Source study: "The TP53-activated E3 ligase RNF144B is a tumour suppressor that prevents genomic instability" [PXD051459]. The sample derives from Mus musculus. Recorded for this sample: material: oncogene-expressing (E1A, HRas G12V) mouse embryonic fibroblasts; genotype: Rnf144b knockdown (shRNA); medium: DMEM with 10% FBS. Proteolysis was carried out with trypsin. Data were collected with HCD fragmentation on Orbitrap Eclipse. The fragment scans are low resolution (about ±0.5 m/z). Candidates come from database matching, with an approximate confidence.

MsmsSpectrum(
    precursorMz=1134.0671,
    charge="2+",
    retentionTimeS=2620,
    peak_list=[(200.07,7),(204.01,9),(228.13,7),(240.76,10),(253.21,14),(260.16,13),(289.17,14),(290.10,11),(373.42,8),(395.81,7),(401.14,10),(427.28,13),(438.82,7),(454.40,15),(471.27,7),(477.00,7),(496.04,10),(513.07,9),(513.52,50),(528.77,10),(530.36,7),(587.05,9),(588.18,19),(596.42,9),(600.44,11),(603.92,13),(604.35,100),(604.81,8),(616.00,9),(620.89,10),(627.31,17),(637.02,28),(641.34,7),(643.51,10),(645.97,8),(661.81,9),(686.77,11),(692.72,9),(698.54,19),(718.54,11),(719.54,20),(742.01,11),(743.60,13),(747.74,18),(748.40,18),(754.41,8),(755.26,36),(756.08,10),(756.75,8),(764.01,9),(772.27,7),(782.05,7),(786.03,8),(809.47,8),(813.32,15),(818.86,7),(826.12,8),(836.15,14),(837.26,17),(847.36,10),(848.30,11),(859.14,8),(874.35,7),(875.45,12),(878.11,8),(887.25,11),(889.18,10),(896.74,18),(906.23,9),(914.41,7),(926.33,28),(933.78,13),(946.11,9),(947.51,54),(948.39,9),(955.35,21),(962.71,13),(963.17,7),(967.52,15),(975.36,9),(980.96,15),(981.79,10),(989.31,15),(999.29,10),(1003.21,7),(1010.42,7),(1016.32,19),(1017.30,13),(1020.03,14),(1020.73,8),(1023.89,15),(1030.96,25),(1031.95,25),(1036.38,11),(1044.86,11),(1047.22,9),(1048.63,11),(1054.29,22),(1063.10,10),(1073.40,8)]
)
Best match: LRQDLEAEHVEVEDTTLNR (99%)
Formula: C94H155N29O36
Theoretical neutral mass: 2266.1190 Da
Cleavages seen: 8 of 18
Protein's organism: Mus musculus
Neutral mass: 2266.120 Da
Annotated peaks: y2 +NR (289.17) | y5 +TTL (604.35) | y6 +D (719.54) | y7 +E (848.30) | y8 +V (947.51) | y15^2+ (878.11) | b4 (513.52) | b6 +LE (755.26) | b8 +AE (955.35) | b2-NH3 (253.21) | b7-NH3 (809.47) | b6 M+1 (756.08) | y8 M+1 (948.39)